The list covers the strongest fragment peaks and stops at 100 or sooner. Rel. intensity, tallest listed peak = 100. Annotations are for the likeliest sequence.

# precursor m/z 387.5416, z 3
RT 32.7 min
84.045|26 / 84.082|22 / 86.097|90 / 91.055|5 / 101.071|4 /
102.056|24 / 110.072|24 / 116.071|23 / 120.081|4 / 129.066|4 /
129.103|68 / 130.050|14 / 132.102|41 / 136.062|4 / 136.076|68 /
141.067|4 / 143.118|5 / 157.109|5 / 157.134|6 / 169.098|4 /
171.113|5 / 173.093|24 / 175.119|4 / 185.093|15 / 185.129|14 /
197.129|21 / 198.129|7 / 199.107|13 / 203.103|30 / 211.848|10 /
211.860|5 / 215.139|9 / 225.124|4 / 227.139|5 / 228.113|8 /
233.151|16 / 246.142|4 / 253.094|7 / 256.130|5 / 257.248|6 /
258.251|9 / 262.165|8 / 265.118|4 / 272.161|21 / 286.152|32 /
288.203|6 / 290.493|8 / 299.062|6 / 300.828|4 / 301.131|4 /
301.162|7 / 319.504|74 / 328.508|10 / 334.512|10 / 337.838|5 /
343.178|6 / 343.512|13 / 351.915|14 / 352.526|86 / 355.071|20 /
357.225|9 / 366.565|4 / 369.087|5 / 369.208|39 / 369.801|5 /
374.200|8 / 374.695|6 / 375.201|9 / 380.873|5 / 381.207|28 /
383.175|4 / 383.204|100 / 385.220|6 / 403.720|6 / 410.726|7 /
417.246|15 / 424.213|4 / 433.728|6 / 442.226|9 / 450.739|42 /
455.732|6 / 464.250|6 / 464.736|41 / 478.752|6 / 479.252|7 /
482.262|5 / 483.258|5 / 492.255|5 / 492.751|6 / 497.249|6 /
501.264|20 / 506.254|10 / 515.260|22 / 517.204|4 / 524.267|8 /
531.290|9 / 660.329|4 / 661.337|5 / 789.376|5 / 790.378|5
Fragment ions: y1 +L = 132.102, y2 +T = 233.151, b2 +RE = 286.152, b3 +V = 385.220, b6++ +KDH = 383.204, b7++ +Y = 464.736, b8++ +T = 515.260, y2-H2O = 215.139, b6-H2O++ = 374.200, b6-NH3++ = 374.695, b7-H2O++ = 455.732, b8-H2O++ = 506.254, a3 = 357.225, int. DHYT = 517.204, immonium E-H2O = 84.045, immonium K-NH3 = 84.082, immonium L/I = 86.097, immonium E = 102.056, immonium H = 110.072, immonium Y = 136.076
Peptide call: REVKDHYTL
Chance of being right: 98%
PTMs: none
Chemical formula: C51H81N15O16
Monoisotopic mass: 1159.5986 Da
Mass error: +3.8 ppm
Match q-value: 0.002
Source protein: Protocadherin Fat 1 (FAT1, Q14517)
Protein positions: 110-118
Taxon: Homo sapiens
Measured neutral mass: 1159.603 Da
Residues the ladder does not order: R1-E2, K4-H6

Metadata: Organism(s): Homo sapiens. HLA-I complexes immunoprecipitated with cross-linked W6/32 antibody from 10^8 cells, C18 desalting, iRT spike-in; Easy-nLC 1200 with 450 mm C18 column, 120 min gradient, Q Exactive HF-X, DDA Top20 and DIA. Conditions of this sample: strain: HAP1; material: cultured cells; extract: HLA class I immunopeptides (W6/32 immunoprecipitation). Note that the peptides were measured with no protease digestion. Ion dissociation was performed by HCD.